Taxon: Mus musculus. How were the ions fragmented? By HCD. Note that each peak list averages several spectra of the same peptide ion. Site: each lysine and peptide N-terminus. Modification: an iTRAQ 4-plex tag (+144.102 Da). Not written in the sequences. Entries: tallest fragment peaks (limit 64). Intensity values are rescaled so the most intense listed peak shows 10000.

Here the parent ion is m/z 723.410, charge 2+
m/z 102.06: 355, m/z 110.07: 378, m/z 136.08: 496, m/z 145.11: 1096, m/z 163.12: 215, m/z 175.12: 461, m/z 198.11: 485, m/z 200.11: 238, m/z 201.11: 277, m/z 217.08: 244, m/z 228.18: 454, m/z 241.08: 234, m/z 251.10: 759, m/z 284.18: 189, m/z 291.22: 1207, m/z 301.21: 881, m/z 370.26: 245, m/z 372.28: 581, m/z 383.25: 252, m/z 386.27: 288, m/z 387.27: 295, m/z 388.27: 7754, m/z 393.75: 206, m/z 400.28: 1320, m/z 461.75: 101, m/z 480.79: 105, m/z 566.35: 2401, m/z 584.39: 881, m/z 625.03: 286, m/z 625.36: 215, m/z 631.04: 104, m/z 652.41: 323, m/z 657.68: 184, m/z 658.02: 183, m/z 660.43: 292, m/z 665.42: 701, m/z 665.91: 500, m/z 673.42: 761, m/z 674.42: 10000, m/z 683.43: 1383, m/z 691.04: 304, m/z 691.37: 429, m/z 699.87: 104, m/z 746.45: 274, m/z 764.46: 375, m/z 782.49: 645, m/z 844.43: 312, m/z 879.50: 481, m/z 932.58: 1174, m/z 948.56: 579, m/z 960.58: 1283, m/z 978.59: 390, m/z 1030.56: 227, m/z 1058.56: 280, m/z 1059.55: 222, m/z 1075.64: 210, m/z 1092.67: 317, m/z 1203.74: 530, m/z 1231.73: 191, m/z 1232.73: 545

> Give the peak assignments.
291.22 y1; 388.27 y2; 584.39 y4; 782.49 y6; 301.21 b1; 400.28 b2; 1058.56 b8; 370.26 y2-H2O; 948.56 y8-H3PO4; 383.25 b2-NH3; 566.35 b4-H3PO4; 764.46 b6-H3PO4; 844.43 b6-H2O; 960.58 b8-H3PO4; 480.79 b8-H3PO4++; 372.28 a2; 1030.56 a8; 674.42 precursor-H3PO4++; 145.11 intact tag; 1059.55 b8 iso1

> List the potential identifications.
1. RVPS[+79.9663]PTPVPK | 99%

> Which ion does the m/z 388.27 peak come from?
m/z 388.27 is due to y2, that is, the last 2 residues (PK), charge 1+.

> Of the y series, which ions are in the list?
y1, y2, y4 and y6.

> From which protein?
Serine/arginine repetitive matrix protein 2 (Srrm2, Q8BTI8), residues 2532 to 2541.

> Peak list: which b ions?
b1, b2 and b8.